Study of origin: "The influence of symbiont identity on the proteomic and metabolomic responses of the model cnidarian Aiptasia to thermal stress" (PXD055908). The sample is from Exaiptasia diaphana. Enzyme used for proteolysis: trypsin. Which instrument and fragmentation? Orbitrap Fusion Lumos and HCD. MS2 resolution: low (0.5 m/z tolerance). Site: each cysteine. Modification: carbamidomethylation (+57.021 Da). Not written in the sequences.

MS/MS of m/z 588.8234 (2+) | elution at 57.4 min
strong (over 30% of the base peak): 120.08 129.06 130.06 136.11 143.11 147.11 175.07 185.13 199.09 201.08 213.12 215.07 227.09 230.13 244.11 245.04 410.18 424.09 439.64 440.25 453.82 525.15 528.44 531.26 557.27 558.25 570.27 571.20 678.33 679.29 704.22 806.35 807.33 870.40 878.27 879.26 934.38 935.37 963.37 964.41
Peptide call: ELGAGAFGTVVR
Conf.: 99%
Could also be: -
Elemental formula: C52H85N15O16
Calculated monoisotopic mass: 1175.6299 Da
Error: +2.0 ppm
Share of listed intensity explained: 33%
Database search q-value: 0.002
Peaks accounted for: 175.07 is y1+, 531.26 is y5+, 678.33 is y6+, 806.35 is y8+, 934.38 is y10+, 410.18 is b5-H2O+, 215.07 is a2+, 120.08 is imm F, 679.29 is y6+ isotope, 807.33 is y8+ isotope, 935.37 is y10+ isotope